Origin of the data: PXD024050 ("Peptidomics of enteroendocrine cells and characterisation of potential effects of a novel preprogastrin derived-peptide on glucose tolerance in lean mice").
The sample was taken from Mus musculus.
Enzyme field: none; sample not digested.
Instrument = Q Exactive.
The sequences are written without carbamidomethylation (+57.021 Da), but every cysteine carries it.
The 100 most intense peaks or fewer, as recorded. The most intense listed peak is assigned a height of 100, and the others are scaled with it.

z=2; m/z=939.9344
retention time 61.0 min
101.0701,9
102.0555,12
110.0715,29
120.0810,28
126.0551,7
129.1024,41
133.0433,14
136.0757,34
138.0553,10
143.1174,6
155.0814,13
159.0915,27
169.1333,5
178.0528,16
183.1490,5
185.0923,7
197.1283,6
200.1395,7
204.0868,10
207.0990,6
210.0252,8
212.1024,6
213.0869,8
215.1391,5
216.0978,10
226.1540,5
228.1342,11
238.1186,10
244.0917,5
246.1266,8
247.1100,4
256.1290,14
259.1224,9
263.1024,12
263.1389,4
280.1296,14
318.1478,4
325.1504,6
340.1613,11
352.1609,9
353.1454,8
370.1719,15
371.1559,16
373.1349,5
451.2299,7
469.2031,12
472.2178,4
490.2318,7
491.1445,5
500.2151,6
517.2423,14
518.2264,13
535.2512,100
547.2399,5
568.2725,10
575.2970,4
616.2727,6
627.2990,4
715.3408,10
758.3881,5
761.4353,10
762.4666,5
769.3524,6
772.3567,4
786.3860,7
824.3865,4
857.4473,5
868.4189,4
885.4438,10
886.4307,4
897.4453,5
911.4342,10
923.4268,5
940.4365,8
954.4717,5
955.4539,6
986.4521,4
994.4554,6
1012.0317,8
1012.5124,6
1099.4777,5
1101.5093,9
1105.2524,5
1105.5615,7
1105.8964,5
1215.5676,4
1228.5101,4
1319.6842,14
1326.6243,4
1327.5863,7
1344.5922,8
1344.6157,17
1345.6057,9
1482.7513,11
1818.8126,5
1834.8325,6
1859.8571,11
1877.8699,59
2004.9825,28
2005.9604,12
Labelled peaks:
280.1296 → y2
535.2512 → y5
197.1283 → b2
568.2725 → b5
715.3408 → b6
772.3567 → b7
885.4438 → b8
1101.5093 → b10
1215.5676 → b11
1344.6157 → b12
263.1024 → y2-NH3
517.2423 → y5-H2O
518.2264 → y5-NH3
868.4189 → b8-NH3
954.4717 → b9-H2O
955.4539 → b9-NH3
1327.5863 → b12-NH3
169.1333 → a2
857.4473 → a8
238.1186 → int PGT-H2O
256.1290 → int PGT
340.1613 → int PNQ
370.1719 → int PGTN
373.1349 → int ENE
469.2031 → int PNQE
616.2727 → int PNQEF
101.0701 → imm Q
102.0555 → imm E
120.0810 → imm F
Best match: VPNQEFGLSENEPGTNF
Reliability: 0.90
Chemical formula: C82H119N21O30; Calculated mass: 1877.8432 Da; Share of listed intensity explained: 36%; Species: Mus musculus; Order taken from the database: V1-P2, N3-E5, S9-E10, P13-T15, N16-F17